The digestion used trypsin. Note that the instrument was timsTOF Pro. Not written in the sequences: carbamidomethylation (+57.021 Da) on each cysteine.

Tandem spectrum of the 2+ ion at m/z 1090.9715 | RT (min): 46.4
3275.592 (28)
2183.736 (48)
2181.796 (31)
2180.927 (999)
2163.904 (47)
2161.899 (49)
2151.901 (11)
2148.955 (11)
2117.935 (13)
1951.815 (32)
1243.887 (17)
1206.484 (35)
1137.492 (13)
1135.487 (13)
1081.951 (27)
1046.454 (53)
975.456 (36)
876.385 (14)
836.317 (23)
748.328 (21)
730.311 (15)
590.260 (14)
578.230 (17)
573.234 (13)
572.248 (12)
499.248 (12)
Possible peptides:
* TQSCISAQVCPLEEGCGER (0.90)
Mods: only the fixed ones; Molecular formula: C85H141N27O34S3; Theoretical neutral mass: 2179.9296 Da; Bond coverage: 8 of 18; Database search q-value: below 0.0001; Neutral mass: 2179.928 Da; Order not fixed by the main ion series: T1-Q2, S3-I5, S6-A7, P11-L12, G15-R19
Ions assigned: y5 at 578.230 | y7 at 836.317 | y9 at 1046.454 | y10 at 1206.484 | y17 at 1951.815 | b5 at 590.260 | b7 at 748.328 | b8 at 876.385 | b9 at 975.456 | b10 at 1135.487 | b5-H2O at 572.248 | b5-NH3 at 573.234 | b7-H2O at 730.311 | p-H2O++ at 1081.951 | p at 2180.927